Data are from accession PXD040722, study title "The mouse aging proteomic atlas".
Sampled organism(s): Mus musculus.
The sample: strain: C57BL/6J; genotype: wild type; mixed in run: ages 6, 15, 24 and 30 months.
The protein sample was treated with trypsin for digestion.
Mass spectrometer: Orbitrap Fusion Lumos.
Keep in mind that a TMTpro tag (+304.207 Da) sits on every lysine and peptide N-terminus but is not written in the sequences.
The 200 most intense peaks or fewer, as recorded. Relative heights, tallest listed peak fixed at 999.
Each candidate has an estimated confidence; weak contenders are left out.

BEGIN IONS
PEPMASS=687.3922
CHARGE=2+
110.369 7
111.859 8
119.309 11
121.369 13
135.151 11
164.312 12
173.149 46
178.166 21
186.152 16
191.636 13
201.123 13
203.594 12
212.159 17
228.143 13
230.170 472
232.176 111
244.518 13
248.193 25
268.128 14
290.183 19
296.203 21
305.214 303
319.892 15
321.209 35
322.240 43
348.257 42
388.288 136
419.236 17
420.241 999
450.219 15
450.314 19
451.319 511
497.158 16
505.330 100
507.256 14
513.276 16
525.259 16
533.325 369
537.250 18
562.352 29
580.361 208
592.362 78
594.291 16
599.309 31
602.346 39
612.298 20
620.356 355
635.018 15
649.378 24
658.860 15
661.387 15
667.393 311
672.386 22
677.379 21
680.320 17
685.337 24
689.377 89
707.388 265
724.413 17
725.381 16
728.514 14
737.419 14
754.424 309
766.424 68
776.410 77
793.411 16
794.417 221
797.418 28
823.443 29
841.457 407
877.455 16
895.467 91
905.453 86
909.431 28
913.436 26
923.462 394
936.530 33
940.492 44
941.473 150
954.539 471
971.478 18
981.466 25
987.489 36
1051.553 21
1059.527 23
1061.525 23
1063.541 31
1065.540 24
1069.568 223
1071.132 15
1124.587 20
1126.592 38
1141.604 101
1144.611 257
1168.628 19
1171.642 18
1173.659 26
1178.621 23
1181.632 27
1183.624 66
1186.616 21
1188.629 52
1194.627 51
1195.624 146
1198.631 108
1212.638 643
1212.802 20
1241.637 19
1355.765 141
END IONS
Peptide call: DLSSSEK (prob. 0.99)
Mods: only the fixed ones
Monoisotopic mass: 1372.7695 Da
Precursor error: +0.2 ppm
Share of listed intensity explained: 59%
Bond coverage: 6 of 6
Protein match: Dynactin subunit 1 (Dctn1, O08788)
Location: 379-385
Peak identities: y1 (451.32) | y2 (580.36) | y3 (667.39) | y4 (754.42) | y5 (841.46) | y6 (954.54) | b1 (420.24) | b2 (533.33) | b3 (620.36) | b4 (707.39) | b5 (794.42) | b6 (923.46) | y2-H2O (562.35) | y3-H2O (649.38) | y5-H2O (823.44) | y6-H2O (936.53) | b3-H2O (602.35) | b4-H2O (689.38) | b5-H2O (776.41) | b6-H2O (905.45) | a2 (505.33) | a3 (592.36) | a5 (766.42) | a6 (895.47) | internal LS (201.12) | cleaved tag (305.21) | reporter (135.15)